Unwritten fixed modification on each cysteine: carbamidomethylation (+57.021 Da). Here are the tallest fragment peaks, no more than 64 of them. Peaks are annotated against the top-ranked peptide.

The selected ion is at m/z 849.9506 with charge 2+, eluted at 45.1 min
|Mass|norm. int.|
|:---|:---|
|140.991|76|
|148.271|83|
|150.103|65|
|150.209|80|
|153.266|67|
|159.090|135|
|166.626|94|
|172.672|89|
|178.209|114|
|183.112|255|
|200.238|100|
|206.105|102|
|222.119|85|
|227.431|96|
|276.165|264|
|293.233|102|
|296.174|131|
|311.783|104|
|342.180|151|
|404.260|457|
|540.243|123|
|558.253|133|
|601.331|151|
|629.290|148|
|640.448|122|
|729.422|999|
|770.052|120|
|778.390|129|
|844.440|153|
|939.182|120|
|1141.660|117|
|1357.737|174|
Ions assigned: y3+ = 404.260, y6+ = 729.422, y10+ = 1141.660, y12+ = 1357.737, b2+ = 342.180, b4+ = 558.253, b5+ = 629.290, b4-H2O+ = 540.243, W immonium = 159.090
Match: (+42.01)-LWTDAIIDPLDTRK (0.40)

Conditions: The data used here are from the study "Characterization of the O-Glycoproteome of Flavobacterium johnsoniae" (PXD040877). The sample was prepared from Flavobacterium johnsoniae UW101. Conditions of this sample: strain: UW101; material: soluble fraction; extract: SDS-PAGE gel bands, trypsin digest. The digestion used trypsin. Acquisition instrument: Orbitrap Fusion Lumos.